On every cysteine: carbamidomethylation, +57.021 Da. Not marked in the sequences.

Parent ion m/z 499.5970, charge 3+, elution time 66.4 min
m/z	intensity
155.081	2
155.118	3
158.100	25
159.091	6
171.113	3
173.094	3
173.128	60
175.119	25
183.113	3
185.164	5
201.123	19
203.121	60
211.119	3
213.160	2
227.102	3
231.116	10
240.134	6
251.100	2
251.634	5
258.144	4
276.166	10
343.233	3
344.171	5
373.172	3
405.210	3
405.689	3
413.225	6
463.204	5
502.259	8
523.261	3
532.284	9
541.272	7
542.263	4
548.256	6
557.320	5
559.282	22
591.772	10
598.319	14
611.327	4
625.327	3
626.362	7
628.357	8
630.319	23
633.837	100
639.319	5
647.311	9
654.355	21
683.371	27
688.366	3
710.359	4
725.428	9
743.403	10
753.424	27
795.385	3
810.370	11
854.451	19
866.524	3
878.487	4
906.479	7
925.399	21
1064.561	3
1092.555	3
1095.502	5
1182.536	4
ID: MVAGQRPEAPVWR
Assignment confidence: 99%
Modifications: none | Molecular formula: C66H105N21O17S | Matched intensity: 41% | Bond coverage: 7 of 12 | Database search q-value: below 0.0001 | Protein's organism: Ruegeria pomeroyi | Residues the ladder does not order: G4-R6, P7-E8, P10-W12
Ions assigned:
159.091	Imm-W
175.119	y1
203.121	a2
231.116	b2
344.171	y2-NH3
413.225	AGQR internal
557.320	y4
598.319	y10++
611.327	y5-NH3
625.327	b6-H2O
628.357	y5
633.837	y11++
683.371	y12++
854.451	y7
Another precursor seems to contribute: TVLSGIDYDNKDR, charge 3, m/z 499.25; its peaks: b2 201.123, y4 532.284, y5 647.311, y6 810.370, y7 925.399, y9 1095.502, y10 1182.536

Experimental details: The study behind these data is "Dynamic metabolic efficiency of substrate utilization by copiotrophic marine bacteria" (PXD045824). Species listed for the study: Alteromonas macleodii and Ruegeria pomeroyi DSS-3. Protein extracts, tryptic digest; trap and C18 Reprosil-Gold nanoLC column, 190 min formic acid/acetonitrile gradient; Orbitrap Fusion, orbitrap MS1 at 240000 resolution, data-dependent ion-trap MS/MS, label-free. Sample details: strain: DSS-3; material: cells; medium: acetate. Enzyme: trypsin. The mass spectrometer was Orbitrap Fusion.